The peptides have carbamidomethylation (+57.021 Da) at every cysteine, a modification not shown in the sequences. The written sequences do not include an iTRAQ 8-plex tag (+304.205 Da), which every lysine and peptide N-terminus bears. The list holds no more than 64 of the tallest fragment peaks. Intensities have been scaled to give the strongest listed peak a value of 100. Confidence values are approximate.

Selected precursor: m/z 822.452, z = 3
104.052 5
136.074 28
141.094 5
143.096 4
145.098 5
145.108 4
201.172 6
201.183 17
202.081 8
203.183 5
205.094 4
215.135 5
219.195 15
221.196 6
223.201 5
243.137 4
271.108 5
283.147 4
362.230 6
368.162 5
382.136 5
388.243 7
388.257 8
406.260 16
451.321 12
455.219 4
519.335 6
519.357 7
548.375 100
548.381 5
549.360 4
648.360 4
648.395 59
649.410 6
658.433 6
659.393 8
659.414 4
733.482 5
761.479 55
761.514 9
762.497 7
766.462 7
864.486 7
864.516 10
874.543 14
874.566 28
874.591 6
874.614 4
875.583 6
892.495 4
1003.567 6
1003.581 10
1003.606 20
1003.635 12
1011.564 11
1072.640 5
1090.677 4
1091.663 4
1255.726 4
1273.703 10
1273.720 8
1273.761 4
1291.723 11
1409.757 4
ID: TLELLESNSYFGMQPK (99%)
Modified residues: only the fixed ones
Molecular formula: C97[13C]14H177N25[15N]2O33S
Theoretical neutral mass: 2464.3133 Da
Explained intensity: 58%
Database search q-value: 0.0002
Observed mass: 2464.334 Da
Order not shown by the fragments: S7-S9, G12-Q14
Peak labels: imm(M) at 104.052, imm(Y) at 136.074, internal LE at 243.137, internal YFG at 368.162, b(1) at 406.260, y(1) at 451.321, b(2) at 519.335, y(2) at 548.375, b(3) at 648.395, y(3)-17 at 659.393, a(4) at 733.482, b(4) at 761.479, y(5) at 864.486, b(5) at 874.566, b(6) at 1003.606, y(6) at 1011.564, b(7)-18 at 1072.640, b(9)-18 at 1273.703, b(9) at 1291.723

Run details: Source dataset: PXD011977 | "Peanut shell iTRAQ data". In terms of species, the sample is from Arachis hypogaea. Conditions of this sample: run type: fraction series; material: shell; extract: high-pH reversed-phase peptide fraction; itraq channels: mixed treatment conditions. Protease for the digest: trypsin. What were the spectra measured on? TripleTOF 5600.